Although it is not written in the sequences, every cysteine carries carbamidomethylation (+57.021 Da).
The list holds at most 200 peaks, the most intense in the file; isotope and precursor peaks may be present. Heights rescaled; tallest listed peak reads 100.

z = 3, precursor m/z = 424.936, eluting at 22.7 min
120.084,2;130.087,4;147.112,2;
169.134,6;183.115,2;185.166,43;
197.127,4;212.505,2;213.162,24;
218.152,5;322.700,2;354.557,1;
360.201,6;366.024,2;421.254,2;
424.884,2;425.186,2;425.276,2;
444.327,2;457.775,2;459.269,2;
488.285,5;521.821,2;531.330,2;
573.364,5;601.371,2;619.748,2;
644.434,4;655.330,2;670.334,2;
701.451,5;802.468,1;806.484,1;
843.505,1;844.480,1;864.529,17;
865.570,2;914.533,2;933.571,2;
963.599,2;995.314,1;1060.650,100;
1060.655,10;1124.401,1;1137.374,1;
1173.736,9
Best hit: VLPVYKELLAK 0.99
Mods: none; Elemental formula: C62H105N13O15; Monoisotopic mass: 1271.7853 Da; Intensity explained: 74%; Bond coverage: 9 of 10; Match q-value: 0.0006; Observed mass: 1271.786 Da; Order not shown by the fragments: none
Labelled peaks: 147.112: y1+, 218.152: y2+, 444.327: y4+, 573.364: y5+, 701.451: y6+, 864.529: y7+, 963.599: y8+, 1060.650: y9+, 1173.736: y10+, 213.162: b2+, 130.087: y1-NH3+, 521.821: y9-H2O++, 185.166: a2+

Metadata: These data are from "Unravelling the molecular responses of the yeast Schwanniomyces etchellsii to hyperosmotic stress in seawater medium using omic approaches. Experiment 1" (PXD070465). Sample conditions: organism: Schwanniomyces etchellsii; strain: CECT 11406; material: yeast cells. Cleavage enzyme: trypsin. Instrument for these spectra: TripleTOF 6600+.